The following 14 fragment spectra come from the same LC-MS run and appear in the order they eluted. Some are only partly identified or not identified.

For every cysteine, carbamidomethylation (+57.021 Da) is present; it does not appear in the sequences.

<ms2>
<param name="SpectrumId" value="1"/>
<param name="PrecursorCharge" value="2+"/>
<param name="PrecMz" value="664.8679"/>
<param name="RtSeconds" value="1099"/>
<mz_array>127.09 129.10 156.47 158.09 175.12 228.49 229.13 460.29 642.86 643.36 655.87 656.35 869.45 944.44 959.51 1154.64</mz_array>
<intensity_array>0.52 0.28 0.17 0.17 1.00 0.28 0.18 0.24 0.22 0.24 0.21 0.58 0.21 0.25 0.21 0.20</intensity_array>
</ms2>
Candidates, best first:
1. VGGRAEAVELTAR (0.90)
Modified residues: none; Cleavages seen: 3 of 12; Organism: Caulobacter vibrioides
Fragment assignments: a2 at 129.10; y1-NH3 at 158.09; y1 at 175.12; y2-NH3 at 229.13; y4 at 460.29; precursor-H2O 2+ at 655.87; precursor-NH3 2+ at 656.35; b9 at 869.45; y9 at 959.51; y11-H2O at 1154.64

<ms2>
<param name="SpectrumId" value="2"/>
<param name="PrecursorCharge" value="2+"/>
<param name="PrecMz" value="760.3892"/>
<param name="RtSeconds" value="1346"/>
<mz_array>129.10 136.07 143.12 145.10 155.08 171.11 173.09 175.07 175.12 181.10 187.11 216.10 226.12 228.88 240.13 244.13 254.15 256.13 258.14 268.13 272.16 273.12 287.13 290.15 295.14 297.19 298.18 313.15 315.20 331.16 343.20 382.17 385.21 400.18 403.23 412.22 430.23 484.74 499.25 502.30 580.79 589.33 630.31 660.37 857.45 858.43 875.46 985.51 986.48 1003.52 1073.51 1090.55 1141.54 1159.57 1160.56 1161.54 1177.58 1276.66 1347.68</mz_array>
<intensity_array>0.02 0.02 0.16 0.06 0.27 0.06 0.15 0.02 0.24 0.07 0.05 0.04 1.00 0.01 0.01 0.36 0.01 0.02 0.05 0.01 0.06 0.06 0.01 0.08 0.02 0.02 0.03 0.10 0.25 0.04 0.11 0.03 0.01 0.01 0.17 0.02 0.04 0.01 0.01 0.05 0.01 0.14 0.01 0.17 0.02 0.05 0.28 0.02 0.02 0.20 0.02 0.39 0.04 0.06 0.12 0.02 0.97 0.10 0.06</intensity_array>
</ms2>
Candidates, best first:
1. ATAVSSQNTASVLDR (0.99)
Modified residues: none; Cleavages seen: 12 of 14; Organism: Caulobacter vibrioides
Fragment assignments: int. AV-CO at 143.12; a2 at 145.10; b2-H2O at 155.08; int. AV at 171.11; b2 at 173.09; int. SS at 175.07; y1 at 175.12; int. VS at 187.11; int. SQ at 216.10; b3-H2O at 226.12; int. AVS-H2O at 240.13; b3 at 244.13; int. TAV-H2O at 254.15; int. AVS at 258.14; int. TAV at 272.16; int. NTA at 287.13; y2 at 290.15; a4 at 315.20; b4 at 343.20; y3 at 403.23; b5-H2O at 412.22; b5 at 430.23; b6-H2O at 499.25; y4 at 502.30; y5 at 589.33; y12-NH3 2+ at 630.31; y6 at 660.37; y8-H2O at 857.45; y8-NH3 at 858.43; y8 at 875.46; y9-H2O at 985.51; y9 at 1003.52; y10 at 1090.55; y11-H2O at 1159.57; y11 at 1177.58; y12 at 1276.66; y13 at 1347.68

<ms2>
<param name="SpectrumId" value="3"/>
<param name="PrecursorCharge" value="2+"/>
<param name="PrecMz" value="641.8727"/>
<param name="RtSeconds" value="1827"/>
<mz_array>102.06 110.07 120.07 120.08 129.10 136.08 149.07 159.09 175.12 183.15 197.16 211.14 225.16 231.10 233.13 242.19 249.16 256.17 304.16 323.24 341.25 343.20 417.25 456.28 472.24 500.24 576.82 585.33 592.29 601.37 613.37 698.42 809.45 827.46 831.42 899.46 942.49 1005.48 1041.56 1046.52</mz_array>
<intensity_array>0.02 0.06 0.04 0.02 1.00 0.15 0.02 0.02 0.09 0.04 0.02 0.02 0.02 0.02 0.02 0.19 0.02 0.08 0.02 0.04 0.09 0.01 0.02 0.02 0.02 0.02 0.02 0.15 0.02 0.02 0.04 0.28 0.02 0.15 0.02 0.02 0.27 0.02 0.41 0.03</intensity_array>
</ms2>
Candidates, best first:
1. LKVDEPALIER (0.99)
Modified residues: none; Cleavages seen: 8 of 10; Organism: Caulobacter vibrioides
Fragment assignments: Imm-E at 102.06; y1 at 175.12; b2-NH3 at 225.16; b2 at 242.19; y2 at 304.16; b3-H2O at 323.24; b3 at 341.25; int. KVD at 343.20; y3 at 417.25; b4 at 456.28; int. KVDE at 472.24; y10-NH3 2+ at 576.82; b5 at 585.33; y5 at 601.37; y6 at 698.42; y7-H2O at 809.45; y7 at 827.46; y8 at 942.49; y9 at 1041.56

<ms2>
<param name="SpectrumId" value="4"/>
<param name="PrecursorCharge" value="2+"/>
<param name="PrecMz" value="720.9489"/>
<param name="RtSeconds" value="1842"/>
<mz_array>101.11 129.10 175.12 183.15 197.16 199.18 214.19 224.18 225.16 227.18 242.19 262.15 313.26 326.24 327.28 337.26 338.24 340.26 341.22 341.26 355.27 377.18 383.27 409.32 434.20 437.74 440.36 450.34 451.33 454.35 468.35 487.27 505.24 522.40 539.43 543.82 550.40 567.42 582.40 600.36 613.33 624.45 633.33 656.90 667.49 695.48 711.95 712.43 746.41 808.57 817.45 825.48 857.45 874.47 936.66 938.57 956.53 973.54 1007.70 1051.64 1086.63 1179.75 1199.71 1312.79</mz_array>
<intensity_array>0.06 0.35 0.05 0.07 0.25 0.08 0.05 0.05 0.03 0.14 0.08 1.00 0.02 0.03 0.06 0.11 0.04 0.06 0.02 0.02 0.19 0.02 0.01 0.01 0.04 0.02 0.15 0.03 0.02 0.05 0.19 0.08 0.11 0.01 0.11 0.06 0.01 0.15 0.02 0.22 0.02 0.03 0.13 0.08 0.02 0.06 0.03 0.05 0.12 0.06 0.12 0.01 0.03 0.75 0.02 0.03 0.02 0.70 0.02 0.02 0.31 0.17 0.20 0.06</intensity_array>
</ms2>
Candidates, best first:
1. KLLIVGALKAGDSR (0.99)
Modified residues: none; Cleavages seen: 13 of 13; Organism: Caulobacter vibrioides
Fragment assignments: a1 at 101.11; y1 at 175.12; int. LL-CO at 199.18; a2 at 214.19; b2-H2O at 224.18; b2-NH3 at 225.16; int. LL at 227.18; b2 at 242.19; y2 at 262.15; int. LIV at 326.24; a3 at 327.28; b3-H2O at 337.26; b3-NH3 at 338.24; int. LLI at 340.26; int. IVGA at 341.22; b3 at 355.27; y3 at 377.18; int. LIVG at 383.27; y4 at 434.20; y9 2+ at 437.74; a4 at 440.36; b4-H2O at 450.34; b4-NH3 at 451.33; b4 at 468.35; y10 2+ at 487.27; y5 at 505.24; a5 at 539.43; y11 2+ at 543.82; b5 at 567.42; y12 2+ at 600.36; b6 at 624.45; y6 at 633.33; y13 2+ at 656.90; a7 at 667.49; b7 at 695.48; precursor-H2O 2+ at 711.95; precursor-NH3 2+ at 712.43; y7 at 746.41; b8 at 808.57; y8 at 817.45; y9-NH3 at 857.45; y9 at 874.47; b9 at 936.66; y10 at 973.54; b10 at 1007.70; y11 at 1086.63; b12 at 1179.75; y12 at 1199.71; y13 at 1312.79

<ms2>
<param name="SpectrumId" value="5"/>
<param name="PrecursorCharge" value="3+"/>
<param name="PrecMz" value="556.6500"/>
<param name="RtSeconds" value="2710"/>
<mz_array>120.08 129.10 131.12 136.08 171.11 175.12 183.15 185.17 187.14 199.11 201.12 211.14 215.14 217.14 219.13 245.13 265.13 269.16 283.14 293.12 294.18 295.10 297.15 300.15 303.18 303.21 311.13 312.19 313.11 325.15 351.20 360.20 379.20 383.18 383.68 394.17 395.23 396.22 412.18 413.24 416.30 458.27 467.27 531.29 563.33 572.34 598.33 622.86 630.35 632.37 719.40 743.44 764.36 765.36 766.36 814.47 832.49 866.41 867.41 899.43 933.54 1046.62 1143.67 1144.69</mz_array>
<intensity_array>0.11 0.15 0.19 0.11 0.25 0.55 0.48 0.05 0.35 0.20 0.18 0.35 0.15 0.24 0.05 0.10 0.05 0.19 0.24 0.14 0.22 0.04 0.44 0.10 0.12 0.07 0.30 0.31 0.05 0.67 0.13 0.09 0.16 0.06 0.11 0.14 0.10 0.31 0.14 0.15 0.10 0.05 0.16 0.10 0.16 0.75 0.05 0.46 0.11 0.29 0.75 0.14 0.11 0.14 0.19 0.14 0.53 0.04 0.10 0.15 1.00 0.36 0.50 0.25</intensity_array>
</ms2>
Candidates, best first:
1. SPSRPPQTKLSTGRR (0.50)
2. another sequence or form (0.50)
Fragment assignments: y1 at 175.12; y10-H2O 2+ at 563.33; y10 2+ at 572.34; y9 at 1046.62; y10 at 1143.67

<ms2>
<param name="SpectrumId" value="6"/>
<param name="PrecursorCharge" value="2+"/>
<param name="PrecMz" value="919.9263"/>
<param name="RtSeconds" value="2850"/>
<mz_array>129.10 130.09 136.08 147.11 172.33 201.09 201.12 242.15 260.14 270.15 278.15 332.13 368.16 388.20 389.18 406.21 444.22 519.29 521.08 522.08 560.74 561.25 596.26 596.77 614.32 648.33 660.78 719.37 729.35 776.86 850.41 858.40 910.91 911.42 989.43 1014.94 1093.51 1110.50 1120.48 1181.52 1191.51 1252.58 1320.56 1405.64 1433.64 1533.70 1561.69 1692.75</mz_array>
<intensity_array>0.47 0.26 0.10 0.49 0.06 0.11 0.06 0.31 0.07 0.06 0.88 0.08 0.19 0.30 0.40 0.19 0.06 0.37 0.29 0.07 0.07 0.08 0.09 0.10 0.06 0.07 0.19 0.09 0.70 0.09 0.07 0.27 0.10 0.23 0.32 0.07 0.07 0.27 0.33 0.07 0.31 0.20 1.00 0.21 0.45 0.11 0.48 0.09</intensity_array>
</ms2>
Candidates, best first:
1. ATDRVADEMMAELQMK (0.99)
Modified residues: none; Cleavages seen: 11 of 15; Organism: Caulobacter vibrioides
Fragment assignments: y1-H2O at 129.10; y1-NH3 at 130.09; y1 at 147.11; int. AE at 201.09; int. LQ at 242.15; y2-H2O at 260.14; y2 at 278.15; int. MAE at 332.13; y3-H2O at 388.20; y3-NH3 at 389.18; y3 at 406.21; b4 at 444.22; y4 at 519.29; b10 2+ at 560.74; b10 2+ isotope at 561.25; b11 2+ at 596.26; b11 2+ isotope at 596.77; b6 at 614.32; y5 at 648.33; b12 2+ at 660.78; y6 at 719.37; b7 at 729.35; y7 at 850.41; b8 at 858.40; precursor-H2O 2+ at 910.91; precursor-NH3 2+ at 911.42; b9 at 989.43; y9 at 1110.50; b10 at 1120.48; b11 at 1191.51; b12 at 1320.56; a13 at 1405.64; b13 at 1433.64; y13-H2O at 1533.70; b14 at 1561.69; b15 at 1692.75

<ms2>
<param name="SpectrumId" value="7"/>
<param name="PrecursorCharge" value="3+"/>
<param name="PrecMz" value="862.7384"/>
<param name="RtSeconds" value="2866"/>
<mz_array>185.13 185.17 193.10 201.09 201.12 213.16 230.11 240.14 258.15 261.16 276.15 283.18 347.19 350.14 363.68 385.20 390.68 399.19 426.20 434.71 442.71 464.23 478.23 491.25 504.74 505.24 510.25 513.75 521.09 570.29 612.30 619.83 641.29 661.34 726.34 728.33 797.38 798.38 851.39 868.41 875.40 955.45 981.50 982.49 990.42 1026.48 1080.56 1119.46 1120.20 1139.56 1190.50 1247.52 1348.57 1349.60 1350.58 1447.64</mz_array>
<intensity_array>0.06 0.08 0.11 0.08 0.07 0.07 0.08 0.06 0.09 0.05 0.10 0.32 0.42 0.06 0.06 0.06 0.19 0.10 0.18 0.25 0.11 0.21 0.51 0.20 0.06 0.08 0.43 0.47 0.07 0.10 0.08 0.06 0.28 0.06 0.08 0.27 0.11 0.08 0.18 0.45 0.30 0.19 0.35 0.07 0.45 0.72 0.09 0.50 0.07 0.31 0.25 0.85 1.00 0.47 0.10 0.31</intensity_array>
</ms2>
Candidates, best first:
1. ASPGKVDDNAALVTGAEDFSMYAEK (0.99)
Modified residues: none; Cleavages seen: 15 of 24; Organism: Caulobacter vibrioides
Fragment assignments: int. AL at 185.13; int. LV-CO at 185.17; int. AE at 201.09; int. VT at 201.12; int. LV at 213.16; int. TGA at 230.11; y2-H2O at 258.15; y2 at 276.15; int. PGK at 283.18; y3 at 347.19; b9 2+ at 442.71; b10 2+ at 478.23; b11-H2O 2+ at 504.74; b11-H2O 2+ isotope at 505.24; y4 at 510.25; b11 2+ at 513.75; b12 2+ at 570.29; b13 2+ at 619.83; y5 at 641.29; b14-H2O 2+ at 661.34; y6 at 728.33; y7 at 875.40; b10 at 955.45; y8 at 990.42; b11 at 1026.48; y9 at 1119.46; b12 at 1139.56; y10 at 1190.50; y11 at 1247.52; y12 at 1348.57; y13 at 1447.64

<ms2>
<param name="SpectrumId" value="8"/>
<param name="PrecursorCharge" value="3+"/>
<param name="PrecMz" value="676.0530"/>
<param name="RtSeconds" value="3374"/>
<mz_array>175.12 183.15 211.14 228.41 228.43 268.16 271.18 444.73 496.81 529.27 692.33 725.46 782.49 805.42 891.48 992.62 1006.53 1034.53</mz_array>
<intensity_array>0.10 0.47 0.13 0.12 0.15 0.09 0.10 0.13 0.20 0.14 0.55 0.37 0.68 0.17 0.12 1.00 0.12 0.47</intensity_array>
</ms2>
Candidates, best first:
1. RGVSEYLTQPLGPLQVIR (0.90)
Modified residues: none; Cleavages seen: 7 of 17; Organism: Caulobacter vibrioides
Fragment assignments: y1 at 175.12; int. PL-CO at 183.15; int. PL at 211.14; int. PLG at 268.16; y2-NH3 at 271.18; b8-H2O 2+ at 444.73; y9 2+ at 496.81; b5 at 529.27; b6 at 692.33; y6 at 725.46; y7 at 782.49; b7 at 805.42; y9 at 992.62; a9 at 1006.53; b9 at 1034.53

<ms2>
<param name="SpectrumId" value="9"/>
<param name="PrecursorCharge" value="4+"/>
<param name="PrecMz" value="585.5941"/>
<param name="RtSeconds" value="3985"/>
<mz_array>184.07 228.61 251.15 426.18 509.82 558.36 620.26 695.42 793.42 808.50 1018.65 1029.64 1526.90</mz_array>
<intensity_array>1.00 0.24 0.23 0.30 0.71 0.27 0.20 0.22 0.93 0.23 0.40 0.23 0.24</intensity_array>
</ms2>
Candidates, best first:
1. SNIHIIDLSQSIPLLHQALVK (0.90)
Modified residues: none; Cleavages seen: 5 of 20; Organism: Caulobacter vibrioides
Fragment assignments: b2-H2O at 184.07; int. IH at 251.15; y9 2+ at 509.82; y5 at 558.36; y6 at 695.42; b7 at 793.42; y7 at 808.50; y9 at 1018.65

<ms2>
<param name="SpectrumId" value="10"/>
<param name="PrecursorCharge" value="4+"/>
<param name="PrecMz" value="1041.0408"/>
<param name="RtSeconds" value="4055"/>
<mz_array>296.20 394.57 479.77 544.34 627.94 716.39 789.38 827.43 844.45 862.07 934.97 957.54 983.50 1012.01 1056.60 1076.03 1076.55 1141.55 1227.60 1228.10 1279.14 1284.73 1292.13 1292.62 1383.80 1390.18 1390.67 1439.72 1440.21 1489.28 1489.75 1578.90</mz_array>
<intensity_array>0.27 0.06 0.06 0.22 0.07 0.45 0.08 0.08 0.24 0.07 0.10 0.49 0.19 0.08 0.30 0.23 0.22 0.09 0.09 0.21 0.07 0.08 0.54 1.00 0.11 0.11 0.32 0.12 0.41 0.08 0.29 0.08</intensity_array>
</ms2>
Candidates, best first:
1. KFYEVHAERPFYGELVGQMTAEPVVVQVLQGDNAVLK (0.90)
Modified residues: none; Cleavages seen: 14 of 36; Organism: Caulobacter vibrioides
Fragment assignments: int. PVV at 296.20; y5 at 544.34; y7 at 716.39; y8-NH3 at 827.43; y8 at 844.45; y9 at 957.54; b16 2+ at 983.50; b17 2+ at 1012.01; y10 at 1056.60; b18 2+ at 1076.03; b19 2+ at 1141.55; b21 2+ at 1227.60; b21 2+ isotope at 1228.10; b22 2+ at 1292.13; b22 2+ isotope at 1292.62; b24 2+ at 1390.18; b24 2+ isotope at 1390.67; b25 2+ at 1439.72; b26 2+ at 1489.28; y15 at 1578.90

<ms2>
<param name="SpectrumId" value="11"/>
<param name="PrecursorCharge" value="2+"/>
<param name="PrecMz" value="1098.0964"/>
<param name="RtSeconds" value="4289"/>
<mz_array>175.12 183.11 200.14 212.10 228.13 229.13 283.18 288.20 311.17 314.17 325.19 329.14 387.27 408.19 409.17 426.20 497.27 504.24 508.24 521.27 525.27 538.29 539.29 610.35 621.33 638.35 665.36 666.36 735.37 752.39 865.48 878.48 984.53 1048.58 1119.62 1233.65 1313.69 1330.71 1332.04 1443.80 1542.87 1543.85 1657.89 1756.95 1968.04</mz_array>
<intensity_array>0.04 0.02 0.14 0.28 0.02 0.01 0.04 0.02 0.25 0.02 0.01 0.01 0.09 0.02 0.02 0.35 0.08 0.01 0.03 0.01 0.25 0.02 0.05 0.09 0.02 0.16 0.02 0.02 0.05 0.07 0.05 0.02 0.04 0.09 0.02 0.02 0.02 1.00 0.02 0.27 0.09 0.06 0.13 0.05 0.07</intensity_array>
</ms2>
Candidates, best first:
1. NIPNVDVLPNAGLNVYDVLR (0.99)
Modified residues: none; Cleavages seen: 15 of 19; Organism: Caulobacter vibrioides
Fragment assignments: y1 at 175.12; a2 at 200.14; int. PN at 212.10; b2 at 228.13; y2 at 288.20; int. PNV at 311.17; int. VDV at 314.17; b3 at 325.19; int. NVD at 329.14; y3 at 387.27; int. PNVD at 426.20; b5-NH3 at 521.27; int. PNVDV at 525.27; b5 at 538.29; int. PNVDVL at 638.35; y5 at 665.36; b7-NH3 at 735.37; b7 at 752.39; b8 at 865.48; y7 at 878.48; y18 2+ at 984.53; y9 at 1048.58; y10 at 1119.62; y11 at 1233.65; y12-NH3 at 1313.69; y12 at 1330.71; y13 at 1443.80; y14 at 1542.87; y15 at 1657.89; y16 at 1756.95; y18 at 1968.04

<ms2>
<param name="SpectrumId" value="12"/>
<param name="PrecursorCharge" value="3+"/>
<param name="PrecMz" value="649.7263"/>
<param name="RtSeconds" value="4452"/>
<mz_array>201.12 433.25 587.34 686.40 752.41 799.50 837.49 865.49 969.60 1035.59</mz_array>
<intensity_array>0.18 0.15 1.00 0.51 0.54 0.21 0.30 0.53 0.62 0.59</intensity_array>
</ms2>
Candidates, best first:
1. DIGRPVNILGIIVPTIEK (0.90)
Modified residues: none; Cleavages seen: 7 of 17; Organism: Caulobacter vibrioides
Fragment assignments: a2 at 201.12; b8 2+ at 433.25; y5 at 587.34; y6 at 686.40; b7 at 752.41; y7 at 799.50; a8 at 837.49; b8 at 865.49; y9 at 969.60; b10 at 1035.59

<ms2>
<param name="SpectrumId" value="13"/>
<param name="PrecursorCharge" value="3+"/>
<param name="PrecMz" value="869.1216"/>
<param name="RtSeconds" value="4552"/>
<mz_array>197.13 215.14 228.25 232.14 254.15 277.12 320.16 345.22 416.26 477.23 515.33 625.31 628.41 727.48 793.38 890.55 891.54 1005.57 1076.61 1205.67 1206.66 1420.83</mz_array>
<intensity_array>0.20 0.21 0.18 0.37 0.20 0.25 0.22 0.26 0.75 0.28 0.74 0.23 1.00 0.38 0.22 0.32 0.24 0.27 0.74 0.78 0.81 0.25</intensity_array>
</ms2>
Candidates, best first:
1. LSFEPVAGGEAQTIEADYVLVAIGR (0.90)
Modified residues: none; Cleavages seen: 11 of 24; Organism: Caulobacter vibrioides
Fragment assignments: int. PV at 197.13; int. TI at 215.14; y2 at 232.14; int. FE at 277.12; y3 at 345.22; y4 at 416.26; b4 at 477.23; y5 at 515.33; y6 at 628.41; y7 at 727.48; y8 at 890.55; y9 at 1005.57; y10 at 1076.61; y11 at 1205.67; y11 isotope at 1206.66

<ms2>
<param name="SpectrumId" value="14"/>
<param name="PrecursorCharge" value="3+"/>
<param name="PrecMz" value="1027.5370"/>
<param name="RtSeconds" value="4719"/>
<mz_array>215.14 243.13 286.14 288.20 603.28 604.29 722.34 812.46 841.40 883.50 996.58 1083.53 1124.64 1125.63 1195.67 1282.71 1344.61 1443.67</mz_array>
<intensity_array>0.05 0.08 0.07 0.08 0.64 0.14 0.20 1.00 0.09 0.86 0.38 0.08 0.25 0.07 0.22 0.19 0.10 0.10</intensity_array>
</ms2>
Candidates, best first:
1. VGEPGYPSDNTLNVLELSAQLAPQVAEIR (0.90)
Modified residues: none; Cleavages seen: 11 of 28; Organism: Caulobacter vibrioides
Fragment assignments: int. TL at 215.14; int. LE at 243.13; b3 at 286.14; y2 at 288.20; b6 at 603.28; y7 at 812.46; y8 at 883.50; y9 at 996.58; y10 at 1124.64; y11 at 1195.67; y12 at 1282.71; b13 at 1344.61; b14 at 1443.67

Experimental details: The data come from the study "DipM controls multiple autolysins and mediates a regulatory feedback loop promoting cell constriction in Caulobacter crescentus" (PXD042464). Derived from Caulobacter vibrioides. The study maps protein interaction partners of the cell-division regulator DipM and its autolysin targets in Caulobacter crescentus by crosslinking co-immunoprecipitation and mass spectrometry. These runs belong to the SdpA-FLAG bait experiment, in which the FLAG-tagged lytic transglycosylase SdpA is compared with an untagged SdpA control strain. Experimental condition: strain: NA1000 derivative; material: cells; extract: anti-FLAG co-immunoprecipitation after formaldehyde crosslinking. The protease here was trypsin. MS2 spectra: HCD, acquired on Q Exactive Plus.